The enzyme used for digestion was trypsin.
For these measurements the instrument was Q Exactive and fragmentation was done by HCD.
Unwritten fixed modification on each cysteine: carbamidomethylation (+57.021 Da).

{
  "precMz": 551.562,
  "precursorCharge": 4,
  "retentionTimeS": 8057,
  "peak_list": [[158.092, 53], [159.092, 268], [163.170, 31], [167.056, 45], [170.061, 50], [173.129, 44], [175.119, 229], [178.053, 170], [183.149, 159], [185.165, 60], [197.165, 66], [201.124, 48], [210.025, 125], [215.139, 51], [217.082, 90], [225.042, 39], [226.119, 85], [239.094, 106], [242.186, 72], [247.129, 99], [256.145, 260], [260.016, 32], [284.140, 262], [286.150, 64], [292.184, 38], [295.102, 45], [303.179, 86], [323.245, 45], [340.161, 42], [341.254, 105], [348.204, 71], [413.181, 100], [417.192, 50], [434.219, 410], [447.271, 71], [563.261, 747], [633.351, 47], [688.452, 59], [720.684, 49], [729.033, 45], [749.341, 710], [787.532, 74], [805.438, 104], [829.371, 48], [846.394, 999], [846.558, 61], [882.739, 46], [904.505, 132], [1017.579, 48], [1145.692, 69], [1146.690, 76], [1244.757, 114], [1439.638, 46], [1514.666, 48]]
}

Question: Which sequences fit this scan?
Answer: KIVPLHVWTAVLPWEMQR
Chance of being right: 99%

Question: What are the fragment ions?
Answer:
y1-NH3 158.092
Imm-W 159.092
y1 175.119
b2 242.186
internal PW-CO 256.145
internal PW 284.140
y2-NH3 286.150
y2 303.179
b3-H2O 323.245
b3 341.254
internal PLH 348.204
internal PWE 413.181
y3-NH3 417.192
y3 434.219
internal VPLH 447.271
y4 563.261
internal PLHVW 633.351
b6 688.452
y5 749.341
y6-NH3 829.371
y6 846.394
b10 1145.692
b10 13C 1146.690
b11 1244.757